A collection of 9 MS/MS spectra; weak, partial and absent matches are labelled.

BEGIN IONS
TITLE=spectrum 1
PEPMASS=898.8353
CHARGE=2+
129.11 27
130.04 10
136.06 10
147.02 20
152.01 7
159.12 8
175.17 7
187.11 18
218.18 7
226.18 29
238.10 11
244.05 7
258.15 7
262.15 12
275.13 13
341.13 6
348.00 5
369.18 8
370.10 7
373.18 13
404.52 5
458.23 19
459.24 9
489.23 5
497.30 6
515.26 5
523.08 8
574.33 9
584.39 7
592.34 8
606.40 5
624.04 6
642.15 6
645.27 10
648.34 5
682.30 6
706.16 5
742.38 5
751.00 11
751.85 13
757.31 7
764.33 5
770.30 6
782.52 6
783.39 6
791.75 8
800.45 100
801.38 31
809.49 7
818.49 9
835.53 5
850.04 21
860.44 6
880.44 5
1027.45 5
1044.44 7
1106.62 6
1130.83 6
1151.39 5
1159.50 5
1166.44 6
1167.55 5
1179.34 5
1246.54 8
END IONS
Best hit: VPSAS[Phospho]DSDSKADS[Phospho]DGAK, less likely; or VPSASDS[Phospho]DSKADS[Phospho]DGAK, less likely; or VPSAS[Phospho]DSDS[Phospho]KADSDGAK, less likely; or VPSASDS[Phospho]DS[Phospho]KADSDGAK, less likely
The fragments leave the site open.
Assignments, assuming the first:
y1-H2O+: 129.11
y1+: 147.02
y2+: 218.18
y3-NH3+: 258.15
y3+: 275.13
y4-NH3+: 373.18
y6-H3PO4+: 574.33
y7-H3PO4+: 645.27
b7-H2O+: 706.16
y15-H3PO4++: 751.85
y14++: 757.31
y16-H3PO4++: 800.45
precursor-H3PO4++: 850.04
y9-H3PO4+: 860.44
b11-H3PO4+: 1027.45

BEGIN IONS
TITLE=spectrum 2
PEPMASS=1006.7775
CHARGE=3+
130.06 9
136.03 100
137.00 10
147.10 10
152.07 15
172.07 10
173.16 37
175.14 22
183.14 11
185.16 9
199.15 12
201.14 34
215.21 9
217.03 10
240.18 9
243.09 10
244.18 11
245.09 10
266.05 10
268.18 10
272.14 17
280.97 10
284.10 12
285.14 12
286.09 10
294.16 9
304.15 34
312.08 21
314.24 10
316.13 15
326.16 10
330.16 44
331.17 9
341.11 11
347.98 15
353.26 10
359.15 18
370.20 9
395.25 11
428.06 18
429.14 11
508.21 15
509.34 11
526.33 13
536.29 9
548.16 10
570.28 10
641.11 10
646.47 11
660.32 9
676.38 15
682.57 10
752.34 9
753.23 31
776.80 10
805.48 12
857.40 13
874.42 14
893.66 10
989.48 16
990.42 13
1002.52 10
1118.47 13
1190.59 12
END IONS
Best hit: not identified

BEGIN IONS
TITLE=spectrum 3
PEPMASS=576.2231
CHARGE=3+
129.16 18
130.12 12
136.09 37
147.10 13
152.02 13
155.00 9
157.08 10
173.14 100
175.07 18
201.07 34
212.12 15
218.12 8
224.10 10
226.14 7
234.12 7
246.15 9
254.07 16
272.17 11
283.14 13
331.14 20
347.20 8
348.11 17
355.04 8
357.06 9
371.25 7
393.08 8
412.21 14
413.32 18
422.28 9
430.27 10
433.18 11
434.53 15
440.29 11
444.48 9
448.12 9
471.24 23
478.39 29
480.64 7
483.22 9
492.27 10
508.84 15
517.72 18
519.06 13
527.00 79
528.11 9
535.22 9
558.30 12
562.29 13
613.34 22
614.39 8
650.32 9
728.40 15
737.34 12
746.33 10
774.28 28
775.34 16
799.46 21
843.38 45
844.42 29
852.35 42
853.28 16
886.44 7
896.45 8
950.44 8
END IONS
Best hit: not identified

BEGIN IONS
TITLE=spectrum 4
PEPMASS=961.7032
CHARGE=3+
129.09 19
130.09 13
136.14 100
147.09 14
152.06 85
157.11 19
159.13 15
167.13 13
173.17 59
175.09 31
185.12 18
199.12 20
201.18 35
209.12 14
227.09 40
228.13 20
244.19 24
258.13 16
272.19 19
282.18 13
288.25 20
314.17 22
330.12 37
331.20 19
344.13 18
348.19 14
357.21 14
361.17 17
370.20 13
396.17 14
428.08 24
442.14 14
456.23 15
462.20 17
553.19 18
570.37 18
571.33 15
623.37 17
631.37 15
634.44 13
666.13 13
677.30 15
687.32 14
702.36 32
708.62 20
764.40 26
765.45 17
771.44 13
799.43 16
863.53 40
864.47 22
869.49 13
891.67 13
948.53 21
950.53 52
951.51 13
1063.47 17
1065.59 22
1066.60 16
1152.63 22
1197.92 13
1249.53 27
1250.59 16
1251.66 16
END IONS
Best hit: SLEPESQQS[Phospho]SAENS[Phospho]PSDGESSQTWR, less likely; or SLEPESQQSS[Phospho]AENS[Phospho]PSDGESSQTWR, less likely; or SLEPES[Phospho]QQSSAENS[Phospho]PSDGESSQTWR, less likely
The fragments leave the site open.
Assignments, assuming the first:
y1-H2O+: 157.11
Imm-W: 159.13
a2+: 173.17
y1+: 175.09
b2+: 201.18
b3+: 330.12
y2-NH3+: 344.13
y2+: 361.17
y3+: 462.20
y5+ or b12++: 677.30
y6+: 764.40
b7+: 771.44
y8+: 950.53
y8+ isotope: 951.51
y9+: 1065.59
y10+: 1152.63
y11+: 1249.53
y11+ isotope: 1250.59

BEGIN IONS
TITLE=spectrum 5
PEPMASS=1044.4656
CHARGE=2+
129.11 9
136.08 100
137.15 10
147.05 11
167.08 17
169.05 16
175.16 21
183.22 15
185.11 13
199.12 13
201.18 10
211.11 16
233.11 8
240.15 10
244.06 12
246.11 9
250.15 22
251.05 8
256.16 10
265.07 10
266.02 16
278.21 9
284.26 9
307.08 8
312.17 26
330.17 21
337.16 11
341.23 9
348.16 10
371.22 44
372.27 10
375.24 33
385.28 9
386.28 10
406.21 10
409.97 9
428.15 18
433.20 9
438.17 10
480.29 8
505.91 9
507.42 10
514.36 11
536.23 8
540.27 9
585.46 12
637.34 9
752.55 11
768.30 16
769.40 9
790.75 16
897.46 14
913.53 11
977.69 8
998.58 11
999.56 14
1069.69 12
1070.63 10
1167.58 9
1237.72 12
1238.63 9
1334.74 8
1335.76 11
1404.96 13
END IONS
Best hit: unidentified

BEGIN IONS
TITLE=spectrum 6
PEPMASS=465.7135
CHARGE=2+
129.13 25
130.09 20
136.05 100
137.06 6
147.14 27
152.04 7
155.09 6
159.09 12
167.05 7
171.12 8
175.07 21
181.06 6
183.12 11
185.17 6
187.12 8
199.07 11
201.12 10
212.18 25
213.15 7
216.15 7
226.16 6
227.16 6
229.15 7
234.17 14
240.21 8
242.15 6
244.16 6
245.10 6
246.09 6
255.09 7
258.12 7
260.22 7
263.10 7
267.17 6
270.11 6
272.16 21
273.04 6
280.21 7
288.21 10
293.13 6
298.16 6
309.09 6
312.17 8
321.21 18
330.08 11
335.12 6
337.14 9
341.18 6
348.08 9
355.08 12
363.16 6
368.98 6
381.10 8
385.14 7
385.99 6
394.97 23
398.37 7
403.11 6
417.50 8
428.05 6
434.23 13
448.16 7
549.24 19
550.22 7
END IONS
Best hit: none found

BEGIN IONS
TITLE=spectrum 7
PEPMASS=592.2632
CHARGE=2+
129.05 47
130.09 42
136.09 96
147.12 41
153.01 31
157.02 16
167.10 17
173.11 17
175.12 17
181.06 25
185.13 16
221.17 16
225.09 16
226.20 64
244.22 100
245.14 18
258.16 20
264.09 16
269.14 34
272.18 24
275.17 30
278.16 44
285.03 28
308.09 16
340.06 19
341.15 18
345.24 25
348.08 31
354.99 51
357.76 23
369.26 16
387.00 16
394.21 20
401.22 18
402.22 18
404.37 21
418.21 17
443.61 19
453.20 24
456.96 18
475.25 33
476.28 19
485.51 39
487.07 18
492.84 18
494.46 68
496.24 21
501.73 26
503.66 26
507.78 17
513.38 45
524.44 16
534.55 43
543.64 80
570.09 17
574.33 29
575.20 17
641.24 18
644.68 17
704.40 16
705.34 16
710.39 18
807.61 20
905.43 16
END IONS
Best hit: T[Phospho]PPKS[Phospho]PATPK, almost certain
Calculated mass: 1182.5087 Da; Mass error: +2.7 ppm
Assignments:
y1-H2O+: 129.05
y1+: 147.12
b2-H3PO4+: 181.06
y2-H2O+: 226.20
y2+: 244.22
b3-H3PO4+: 278.16
y3+: 345.24
a3+: 348.08
y5+: 513.38
precursor-H3PO4++: 543.64
y7-H3PO4+: 710.39
y8-H3PO4+: 807.61
y8+: 905.43

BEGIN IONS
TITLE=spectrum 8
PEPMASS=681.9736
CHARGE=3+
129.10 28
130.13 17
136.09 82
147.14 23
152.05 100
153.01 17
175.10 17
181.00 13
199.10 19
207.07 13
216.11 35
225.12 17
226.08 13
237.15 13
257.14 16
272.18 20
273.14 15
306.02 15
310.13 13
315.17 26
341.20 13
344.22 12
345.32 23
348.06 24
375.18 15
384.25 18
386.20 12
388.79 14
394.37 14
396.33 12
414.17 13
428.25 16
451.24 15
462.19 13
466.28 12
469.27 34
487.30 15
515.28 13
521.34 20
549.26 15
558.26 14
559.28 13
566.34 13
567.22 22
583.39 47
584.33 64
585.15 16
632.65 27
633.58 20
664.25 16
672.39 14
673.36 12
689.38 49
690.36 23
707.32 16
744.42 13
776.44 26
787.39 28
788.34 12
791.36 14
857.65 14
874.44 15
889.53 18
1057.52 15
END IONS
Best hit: SQQQLHS[Phospho]PALSPAHS[Phospho]PAK, almost certain
Calculated mass: 2042.8976 Da; Mass error: +0.7 ppm
Assignments:
y1-H2O+: 129.10
y1+: 147.14
b2-NH3+: 199.10
b2+: 216.11
y5++: 310.13
y3+: 315.17
b3+: 344.22
y4-H3PO4+: 384.25
y7++: 394.37
b7-H3PO4++: 396.33
y5-H3PO4+: 521.34
y7-H3PO4+: 689.38
y6+: 690.36
y8-H3PO4+: 776.44
y7+: 787.39
y7+ isotope: 788.34
b7-H3PO4+: 791.36
y8+: 874.44
y9-H3PO4+ or b7+: 889.53
b9+: 1057.52

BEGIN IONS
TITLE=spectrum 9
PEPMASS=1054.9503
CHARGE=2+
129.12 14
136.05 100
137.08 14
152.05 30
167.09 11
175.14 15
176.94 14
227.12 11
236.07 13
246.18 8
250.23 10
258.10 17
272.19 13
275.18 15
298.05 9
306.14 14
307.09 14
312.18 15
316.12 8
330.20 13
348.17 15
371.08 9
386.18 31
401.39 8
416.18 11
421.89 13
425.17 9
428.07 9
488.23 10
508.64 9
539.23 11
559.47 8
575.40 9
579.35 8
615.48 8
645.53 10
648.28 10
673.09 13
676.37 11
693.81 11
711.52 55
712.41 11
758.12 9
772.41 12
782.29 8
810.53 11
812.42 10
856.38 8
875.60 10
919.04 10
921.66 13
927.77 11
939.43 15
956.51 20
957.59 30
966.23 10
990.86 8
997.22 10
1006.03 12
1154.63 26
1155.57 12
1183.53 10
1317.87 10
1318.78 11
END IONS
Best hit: not identified

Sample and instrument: The sample was prepared from Mus musculus. Mass spectrometer: Orbitrap Fusion Lumos. Fragment m/z values are accurate only to about 0.5.